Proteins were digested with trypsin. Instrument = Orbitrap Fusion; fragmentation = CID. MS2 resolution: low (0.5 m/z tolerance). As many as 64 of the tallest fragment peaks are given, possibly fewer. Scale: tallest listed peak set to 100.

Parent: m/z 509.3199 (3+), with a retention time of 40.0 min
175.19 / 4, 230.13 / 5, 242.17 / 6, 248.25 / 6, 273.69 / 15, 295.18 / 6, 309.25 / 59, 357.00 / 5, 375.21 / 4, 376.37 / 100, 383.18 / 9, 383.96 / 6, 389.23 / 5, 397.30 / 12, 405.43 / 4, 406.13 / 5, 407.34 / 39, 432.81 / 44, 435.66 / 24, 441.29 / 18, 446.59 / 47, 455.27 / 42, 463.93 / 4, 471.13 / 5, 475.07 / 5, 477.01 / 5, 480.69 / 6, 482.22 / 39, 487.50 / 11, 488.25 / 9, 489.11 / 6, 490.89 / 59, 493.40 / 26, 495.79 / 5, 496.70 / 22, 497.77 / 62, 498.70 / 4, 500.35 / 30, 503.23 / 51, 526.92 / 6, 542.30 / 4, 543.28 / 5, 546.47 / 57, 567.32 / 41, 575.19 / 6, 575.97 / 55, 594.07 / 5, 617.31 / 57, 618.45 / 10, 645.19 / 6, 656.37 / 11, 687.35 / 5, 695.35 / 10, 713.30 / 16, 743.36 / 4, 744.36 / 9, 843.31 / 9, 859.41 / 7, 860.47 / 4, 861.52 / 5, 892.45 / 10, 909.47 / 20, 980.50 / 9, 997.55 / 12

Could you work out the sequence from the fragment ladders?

The 3+ precursor ion, m/z 509.3199, has neutral mass 1524.938 Da.

y series, C-terminal end first, starting from the mass of water plus a proton (19.018):
y1 376.37: +357.35 = K(+229.16)
y? 546.47: +170.10 = a gap (could be A + V, or G + L/I, in either order)
y? 617.31: +70.84 = A
Whole peptide (MH+) minus the last y ion: 908.64 = a gap of unknown composition

b series from the N-terminal end, starting value H+ (1.007):
b2 471.13: +470.12 = a gap (could be L/I + Q, after taking off the terminal +229.16, in either order)
b3 542.30: +71.17 = A
b4 656.37: +114.07 = N
b5 713.30: +56.93 = G
b7 909.47: +196.17 = a gap (could be P + V, in either order)
b8 980.50: +71.03 = A
End of the b ladder to MH+ - H2O: 527.43 = a gap of unknown composition

Combined: [470.12 Da]ANG[196.17 Da]A[170.10 Da]K(tmt). These steps give only the mass of each gap.

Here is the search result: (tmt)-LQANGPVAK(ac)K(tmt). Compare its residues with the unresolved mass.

(tmt)-LQ accounts for the 470.12 gap (calc. 470.306).
PV accounts for the 196.17 gap (calc. 196.121).
K(ac) accounts for the 170.10 gap (calc. 170.106).
Whole peptide: calculated 1524.939 Da, measured 1524.938.

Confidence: very strong, 99%
Fragment matches:
- y2^2, 273.69
- y3^2, 309.25
- y1, 376.37
- y5^2, 407.34
- y6^2, 435.66
- b7^2, 455.27
- b2, 471.13
- b8^2, 490.89
- parent-18^3, 503.23
- b3, 542.30
- y2, 546.47
- b9^2, 575.97
- y3, 617.31
- y3 iso1, 618.45
- b4, 656.37
- b5-18, 695.35
- b5, 713.30
- b7-17, 892.45
- b7, 909.47
- b8, 980.50